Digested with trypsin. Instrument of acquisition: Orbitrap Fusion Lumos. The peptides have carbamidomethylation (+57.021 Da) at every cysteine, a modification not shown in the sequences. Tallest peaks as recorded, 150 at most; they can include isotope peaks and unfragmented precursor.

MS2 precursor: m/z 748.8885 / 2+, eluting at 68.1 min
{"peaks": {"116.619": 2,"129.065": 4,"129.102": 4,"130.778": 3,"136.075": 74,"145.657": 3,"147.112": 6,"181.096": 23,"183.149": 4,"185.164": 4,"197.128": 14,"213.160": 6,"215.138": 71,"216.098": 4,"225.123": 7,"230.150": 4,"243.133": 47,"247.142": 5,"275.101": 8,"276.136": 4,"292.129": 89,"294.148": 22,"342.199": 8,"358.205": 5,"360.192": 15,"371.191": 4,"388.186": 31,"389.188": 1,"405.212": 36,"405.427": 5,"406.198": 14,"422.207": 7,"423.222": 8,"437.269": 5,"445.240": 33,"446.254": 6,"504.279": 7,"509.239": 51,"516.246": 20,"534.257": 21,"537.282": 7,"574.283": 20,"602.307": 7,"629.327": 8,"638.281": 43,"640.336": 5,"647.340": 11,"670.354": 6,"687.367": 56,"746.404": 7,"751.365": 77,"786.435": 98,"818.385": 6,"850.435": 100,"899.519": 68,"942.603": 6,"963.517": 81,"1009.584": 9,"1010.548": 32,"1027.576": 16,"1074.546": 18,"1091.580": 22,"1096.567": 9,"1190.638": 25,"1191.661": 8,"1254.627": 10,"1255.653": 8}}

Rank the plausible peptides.
EIYQIVLESQM(+15.99)K - 99%

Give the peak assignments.
- 129.10: y1-H2O
- 136.08: Imm-Y
- 147.11: y1
- 185.16: internal IV-CO
- 213.16: internal IV
- 215.14: a2
- 216.10: internal SQ
- 225.12: b2-H2O
- 230.15: y2-CH4SO
- 243.13: b2
- 276.14: y2-H2O
- 292.13: internal YQ
- 294.15: y2
- 358.21: y3-CH4SO
- 388.19: b3-H2O
- 389.19: b3-H2O isotope
- 405.21: internal IYQ
- 406.20: b3
- 422.21: y3
- 445.24: y4-CH4SO
- 504.28: internal YQIV
- 509.24: y4
- 516.25: b4-H2O
- 534.26: b4
- 537.28: y9-H2O 2+
- 574.28: y5-CH4SO
- 629.33: b5-H2O
- 638.28: y5
- 647.34: b5
- 687.37: y6-CH4SO
- 746.40: b6
- 751.37: y6
- 786.44: y7-CH4SO
- 850.44: y7
- 899.52: y8-CH4SO
- 963.52: y8
- 1027.58: y9-CH4SO
- 1074.55: y9-NH3
- 1091.58: y9
- 1190.64: y10-CH4SO
- 1254.63: y10

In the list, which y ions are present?
y1, y2, y3, y4, y5, y6, y7, y8, y9 and y10.

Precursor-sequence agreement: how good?
Error +2.1 ppm vs. calculated m/z 748.8869.

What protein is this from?
Aminopeptidase P family protein (G0X02_12435, A0A6G4IWY2), residues 238 to 249 (other genes whose proteins hold it: 17).

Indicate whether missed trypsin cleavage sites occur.
It has none.